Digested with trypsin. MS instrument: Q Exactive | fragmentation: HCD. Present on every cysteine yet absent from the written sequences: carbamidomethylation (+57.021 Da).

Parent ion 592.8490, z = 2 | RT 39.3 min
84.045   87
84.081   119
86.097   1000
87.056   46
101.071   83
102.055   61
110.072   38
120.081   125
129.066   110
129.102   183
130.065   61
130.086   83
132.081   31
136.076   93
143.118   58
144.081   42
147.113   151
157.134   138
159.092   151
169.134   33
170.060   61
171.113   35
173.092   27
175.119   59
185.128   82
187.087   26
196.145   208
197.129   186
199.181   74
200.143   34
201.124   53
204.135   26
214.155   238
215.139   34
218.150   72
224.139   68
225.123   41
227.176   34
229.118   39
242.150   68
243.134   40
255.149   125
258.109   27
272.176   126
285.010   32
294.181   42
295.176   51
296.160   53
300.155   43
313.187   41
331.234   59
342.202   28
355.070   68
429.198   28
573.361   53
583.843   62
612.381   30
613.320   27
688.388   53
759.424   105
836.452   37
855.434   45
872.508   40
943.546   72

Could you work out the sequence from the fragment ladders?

The 2+ precursor ion, m/z 592.8490, has neutral mass 1183.683 Da.

y ions read from the C-terminal end; the starting point is water plus a proton (19.018):
y1 147.113: +128.095 = K
y2 218.150: +71.037 = A
y3 331.234: +113.084 = L/I
y5 573.361: +242.127 = maybe E + L/I, or K + N; order not shown
y6 688.388: +115.027 = D
y7 759.424: +71.036 = A
y8 872.508: +113.084 = L/I
y9 943.546: +71.038 = A
From the final y ion to the whole peptide (MH+): 241.14 = maybe L/I + Q; order not shown

The b ions, taken from the N-terminus, build up from a proton (1.007):
b2 242.150: +241.143 = maybe L/I + Q; order not shown
b3 313.187: +71.037 = A

Together the steps give (241.143 Da)ALAD(242.127 Da)LAK, with each open stretch written as its mass. Leu and Ile weigh the same, so both are written L.

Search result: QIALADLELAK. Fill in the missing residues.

241.143 = QI (calculated 241.143)
242.127 = LE (calculated 242.127)
Its calculated mass is 1183.681 Da, and the precursor gives 1183.683.

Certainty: high
Marked peaks: 86.10 imm. L/I, 214.16 a2, 129.10 y1-H2O, 147.11 y1, 157.13 int. IA-CO, 84.08 imm. K-NH3, 759.42 y7, 84.05 imm. E-H2O, 130.09 y1-NH3, 101.07 a1, 185.13 int. IA, 943.55 y9, 218.15 y2, 224.14 b2-H2O, 242.15 b2, 583.84 precursor-H2O(2+), 102.06 imm. E, 331.23 y3, 573.36 y5, 296.16 b3-NH3, 688.39 y6, 201.12 y2-NH3, 295.18 b3-H2O, 300.16 int. LAD, 225.12 b2-NH3, 313.19 b3, 872.51 y8, 243.13 int. LE, 229.12 int. DL, 836.45 b8-H2O, 215.14 int. LE-CO, 429.20 int. ADLE